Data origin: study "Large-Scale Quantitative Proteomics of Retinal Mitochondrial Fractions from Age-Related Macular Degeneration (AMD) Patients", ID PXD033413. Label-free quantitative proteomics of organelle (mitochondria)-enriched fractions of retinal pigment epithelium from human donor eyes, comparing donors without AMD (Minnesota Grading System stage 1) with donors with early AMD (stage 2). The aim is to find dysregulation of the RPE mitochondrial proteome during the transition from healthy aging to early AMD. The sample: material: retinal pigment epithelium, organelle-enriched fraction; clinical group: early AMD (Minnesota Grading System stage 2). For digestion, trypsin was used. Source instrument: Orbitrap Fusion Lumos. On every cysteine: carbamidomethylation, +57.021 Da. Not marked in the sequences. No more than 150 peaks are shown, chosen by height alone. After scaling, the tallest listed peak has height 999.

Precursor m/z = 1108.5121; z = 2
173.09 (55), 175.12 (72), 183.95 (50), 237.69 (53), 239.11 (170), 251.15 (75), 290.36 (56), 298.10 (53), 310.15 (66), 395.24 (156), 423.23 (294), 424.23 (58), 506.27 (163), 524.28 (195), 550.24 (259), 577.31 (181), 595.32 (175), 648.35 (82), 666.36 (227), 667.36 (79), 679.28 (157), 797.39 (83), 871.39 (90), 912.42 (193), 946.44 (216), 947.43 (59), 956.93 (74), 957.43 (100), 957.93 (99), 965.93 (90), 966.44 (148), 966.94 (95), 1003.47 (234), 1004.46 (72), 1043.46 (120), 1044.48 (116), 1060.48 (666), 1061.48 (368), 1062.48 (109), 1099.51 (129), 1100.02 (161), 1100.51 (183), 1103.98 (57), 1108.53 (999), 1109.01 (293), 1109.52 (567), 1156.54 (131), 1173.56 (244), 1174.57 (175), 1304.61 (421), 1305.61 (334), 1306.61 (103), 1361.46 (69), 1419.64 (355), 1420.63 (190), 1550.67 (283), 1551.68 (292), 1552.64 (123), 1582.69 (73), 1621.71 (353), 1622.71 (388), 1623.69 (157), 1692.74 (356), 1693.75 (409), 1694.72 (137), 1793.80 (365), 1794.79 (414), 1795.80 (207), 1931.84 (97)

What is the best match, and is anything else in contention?
TAIHTAAMDMLGGPGIESQCR
How sure: secure
Competing matches: nothing close

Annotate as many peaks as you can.
- y1+, 175.12
- y4+, 550.24
- y5+, 679.28
- y8+, 946.44
- y9+, 1003.47
- y10+, 1060.48
- y11+, 1173.56
- y12+, 1304.61
- y13+, 1419.64
- y14+, 1550.67
- y15+, 1621.71
- y16+, 1692.74
- y17+, 1793.80
- y18++, 965.93
- b2+, 173.09
- b4+, 423.23
- b5+, 524.28
- b6+, 595.32
- b7+, 666.36
- b8+, 797.39
- b9+, 912.42
- b10+, 1043.46
- b11+, 1156.54
- y18-H2O++, 956.93
- y18-NH3++, 957.43
- b5-H2O+, 506.27
- b6-H2O+, 577.31
- b7-H2O+, 648.35
- a4+, 395.24
- parent-H2O++, 1099.51
- internal-HT, 239.11
- internal-IH, 251.15
- b7+ 13C, 667.36
- y8+ 13C, 947.43
- y18-NH3++ 13C, 957.93
- y10+ 13C, 1061.48
- y10+ 13C2, 1062.48
- parent-H2O++ 13C, 1100.02
- parent-H2O++ 13C2, 1100.51
- y11+ 13C, 1174.57
- y12+ 13C, 1305.61
- y12+ 13C2, 1306.61
- y13+ 13C, 1420.63
- y14+ 13C, 1551.68
- y15+ 13C, 1622.71
- y16+ 13C, 1693.75
- y17+ 13C, 1794.79
- y17+ 13C2, 1795.80

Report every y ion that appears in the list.
y1, y4, y5, y8, y9, y10, y11, y12, y13, y14, y15, y16, y17 and y18.

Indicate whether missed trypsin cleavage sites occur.
It has none.